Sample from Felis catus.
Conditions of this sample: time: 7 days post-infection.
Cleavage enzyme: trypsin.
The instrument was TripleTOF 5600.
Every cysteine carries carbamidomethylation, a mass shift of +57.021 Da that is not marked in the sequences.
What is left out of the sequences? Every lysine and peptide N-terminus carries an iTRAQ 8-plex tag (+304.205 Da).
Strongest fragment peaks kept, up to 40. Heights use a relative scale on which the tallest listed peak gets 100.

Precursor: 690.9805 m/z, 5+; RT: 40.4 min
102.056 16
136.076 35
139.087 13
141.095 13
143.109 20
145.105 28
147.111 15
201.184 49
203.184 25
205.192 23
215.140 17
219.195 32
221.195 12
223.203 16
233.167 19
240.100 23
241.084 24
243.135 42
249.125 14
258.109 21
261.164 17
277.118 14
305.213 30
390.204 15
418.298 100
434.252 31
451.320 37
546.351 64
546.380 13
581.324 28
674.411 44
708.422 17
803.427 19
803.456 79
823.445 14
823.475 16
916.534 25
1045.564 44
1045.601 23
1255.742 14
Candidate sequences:
1. LQQELEFLEVQEEYIKDEQK: very high, 99%
Mods: only the fixed ones
Error: -1.1 ppm
Bond coverage: 10 of 19
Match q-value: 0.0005
Source protein: AAA+ ATPase domain-containing protein (PSMC4, A0ABI8AID0)
Protein positions: 47-66
Residues whose order the peaks leave open: F7-I15, E18-Q19
Assignments:
418.30,b1
803.46,b4
546.35,b2
674.41,b3
243.14,int(EL)
451.32,y1
136.08,immonium Y
305.21,intact tag
916.53,b5
240.10,int(QE-H2O)
1045.60,b6
258.11,int(QE)
215.14,int(EL-CO)
708.42,y3
102.06,immonium E
390.20,int(LEF)
1255.74,y5
249.13,int(EF-CO)
823.45,y4
277.12,int(EF)